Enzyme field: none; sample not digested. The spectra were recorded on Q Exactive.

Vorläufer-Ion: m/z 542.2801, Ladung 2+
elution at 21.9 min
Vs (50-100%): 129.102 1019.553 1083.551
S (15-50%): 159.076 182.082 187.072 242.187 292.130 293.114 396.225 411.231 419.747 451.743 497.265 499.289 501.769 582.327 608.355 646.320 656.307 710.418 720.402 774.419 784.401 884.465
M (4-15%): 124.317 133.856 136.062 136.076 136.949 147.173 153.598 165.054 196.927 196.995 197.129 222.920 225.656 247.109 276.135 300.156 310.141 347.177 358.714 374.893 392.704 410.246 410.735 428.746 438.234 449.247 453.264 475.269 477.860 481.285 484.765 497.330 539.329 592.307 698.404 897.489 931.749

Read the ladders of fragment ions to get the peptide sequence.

The neutral mass calculated from the precursor m/z 542.2801 and charge 2+ is 1082.546 Da.

The y ladder begins at 19.018 (water plus a proton) and is read from the C-terminus:
y1 182.082: +163.064 = Y
y2 310.141: +128.059 = Q
y3 438.234: +128.093 = K
y5 656.307: +218.073 = tentatively A + M(+15.99), or M + S, order unknown
y6 784.401: +128.094 = K
y7 897.489: +113.088 = L/I
What is left from the last y ion to MH+: 186.06 = tentatively W, or A + D, or E + G, order unknown

Here is the b series, read from the N-terminus and starting from a proton (1.007):
b? 187.072: +186.065 = tentatively W, or A + D, or E + G, order unknown
b? 300.156: +113.084 = L/I
b? 499.289: +199.133 = tentatively A + K, order unknown
b? 646.320: +147.031 = M(+15.99)
b? 774.419: +128.099 = K
From the last b ion up to MH+ less water: 291.12 = tentatively Q + Y, order unknown

Between the cleavages of b 499.289 and y 656.307, by the precursor mass: 71.04 = A

Putting the steps together: [186.065 Da]LKAM[+15.9949]KQY. This is not a full sequence. I and L are not distinguished.

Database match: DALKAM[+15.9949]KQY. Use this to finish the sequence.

Gap 186.065 -> DA (186.064)
Calculated mass 1082.543 Da; observed 1082.546 Da.

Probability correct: 99%
Annotated peaks:
m/z 136.076: immonium Y
m/z 159.076: a2
m/z 182.082: y1
m/z 187.072: b2
m/z 292.130: y2-H2O
m/z 293.114: y2-NH3
m/z 300.156: b3
m/z 310.141: y2
m/z 347.177: int. KAM[+15.9949]
m/z 392.704: y6 2+
m/z 438.234: y3
m/z 449.247: y7 2+
m/z 451.743: b8 2+
m/z 475.269: int. KAM[+15.9949]K
m/z 484.765: y8 2+
m/z 499.289: b5
m/z 582.327: b6-CH4SO
m/z 592.307: y5-CH4SO
m/z 646.320: b6
m/z 656.307: y5
m/z 710.418: b7-CH4SO
m/z 720.402: y6-CH4SO
m/z 774.419: b7
m/z 784.401: y6
m/z 884.465: b8-H2O
m/z 897.489: y7
m/z 1083.551: precursor